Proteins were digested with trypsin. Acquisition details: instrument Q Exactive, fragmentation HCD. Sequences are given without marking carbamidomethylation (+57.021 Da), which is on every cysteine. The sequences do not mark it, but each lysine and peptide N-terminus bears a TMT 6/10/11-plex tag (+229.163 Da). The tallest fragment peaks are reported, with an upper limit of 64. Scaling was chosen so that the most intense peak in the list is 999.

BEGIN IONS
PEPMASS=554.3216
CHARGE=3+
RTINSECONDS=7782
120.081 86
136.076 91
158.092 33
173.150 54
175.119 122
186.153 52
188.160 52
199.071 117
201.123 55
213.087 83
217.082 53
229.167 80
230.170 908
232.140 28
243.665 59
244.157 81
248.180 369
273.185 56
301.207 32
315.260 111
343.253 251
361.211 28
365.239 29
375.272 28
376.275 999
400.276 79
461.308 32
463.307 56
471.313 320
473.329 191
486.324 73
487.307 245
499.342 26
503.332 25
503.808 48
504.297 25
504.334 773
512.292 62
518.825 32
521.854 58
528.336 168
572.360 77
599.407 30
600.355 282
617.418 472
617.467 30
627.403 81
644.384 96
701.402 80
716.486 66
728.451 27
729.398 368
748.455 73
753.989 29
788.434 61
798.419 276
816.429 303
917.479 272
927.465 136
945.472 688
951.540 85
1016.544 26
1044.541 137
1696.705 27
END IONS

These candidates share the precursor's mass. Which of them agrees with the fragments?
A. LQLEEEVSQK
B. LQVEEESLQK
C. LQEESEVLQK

Answer: C

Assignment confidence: 99%
Explained peaks:
y1+	376.275
y2+	504.334
y3+	617.418
y4+	716.486
b1+	343.253
b2+	471.313
b3+	600.355
b4+	729.398
b5+	816.429
b6+	945.472
b7+	1044.541
y2-H2O+	486.324
y2-NH3+	487.307
y2-NH3++	244.157
y3-H2O+	599.407
b5-H2O+	798.419
b6-H2O+	927.465
a1+	315.260
a3+	572.360
a4+	701.402
a5+	788.434
a6+	917.479
a7+	1016.544
int(ES-H2O)	199.071
int(ES)	217.082
intact tag	230.170